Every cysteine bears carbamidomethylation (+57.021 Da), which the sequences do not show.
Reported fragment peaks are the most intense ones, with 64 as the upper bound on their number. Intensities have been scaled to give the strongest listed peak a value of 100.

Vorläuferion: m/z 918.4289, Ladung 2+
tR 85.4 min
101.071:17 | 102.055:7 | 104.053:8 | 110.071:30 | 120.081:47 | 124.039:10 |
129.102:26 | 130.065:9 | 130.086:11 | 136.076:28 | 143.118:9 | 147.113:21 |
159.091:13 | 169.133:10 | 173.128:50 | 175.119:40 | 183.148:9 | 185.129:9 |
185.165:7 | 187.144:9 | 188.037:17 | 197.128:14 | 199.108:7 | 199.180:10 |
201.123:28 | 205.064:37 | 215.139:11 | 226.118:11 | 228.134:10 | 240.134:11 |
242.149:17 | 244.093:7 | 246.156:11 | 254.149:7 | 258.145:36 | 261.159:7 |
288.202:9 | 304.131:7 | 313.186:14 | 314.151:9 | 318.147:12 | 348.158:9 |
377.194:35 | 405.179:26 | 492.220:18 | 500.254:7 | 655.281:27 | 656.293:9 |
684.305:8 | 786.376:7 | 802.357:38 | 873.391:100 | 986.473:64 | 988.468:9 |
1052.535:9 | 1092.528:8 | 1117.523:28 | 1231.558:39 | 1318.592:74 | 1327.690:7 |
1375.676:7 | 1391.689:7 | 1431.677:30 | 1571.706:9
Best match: TVGM[+15.9949]LSNMIAFYDMAR
Match confidence: 99%
Modified residues: oxidation on M4; Molecular formula: C79H126N20O24S3; Calculated monoisotopic mass: 1834.8416 Da; Precursor mass error: +0.9 ppm; Intensity explained: 67%; Taxon: Homo sapiens; Measured neutral mass: 1834.843 Da; Order not shown by the fragments: T1-V2
What each peak is:
873.391,y7
1318.592,y11
986.473,y8
173.128,a2
120.081,F immonium
175.119,y1
1231.558,y10
802.357,y6
205.064,internal-GM[+15.9949]
258.145,b3
377.194,y3
1431.677,y12
136.076,Y immonium
201.123,b2
1117.523,y9
655.281,y5
405.179,b4
492.220,y4
318.147,internal-GM[+15.9949]L
240.134,b3-H2O
246.156,y2
185.129,internal-IA
348.158,internal-M[+15.9949]LS
104.053,M immonium
304.131,internal-VGM[+15.9949]
786.376,b8-CH4SO
500.254,b5-H2O

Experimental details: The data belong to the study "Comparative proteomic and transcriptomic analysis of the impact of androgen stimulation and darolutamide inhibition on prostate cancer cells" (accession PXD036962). The sample was sourced from Homo sapiens. Sample conditions: strain: VCaP; material: prostate cancer cell line. The protein sample was treated with trypsin for digestion. Mass spectrometer Q Exactive Plus, fragmentation HCD.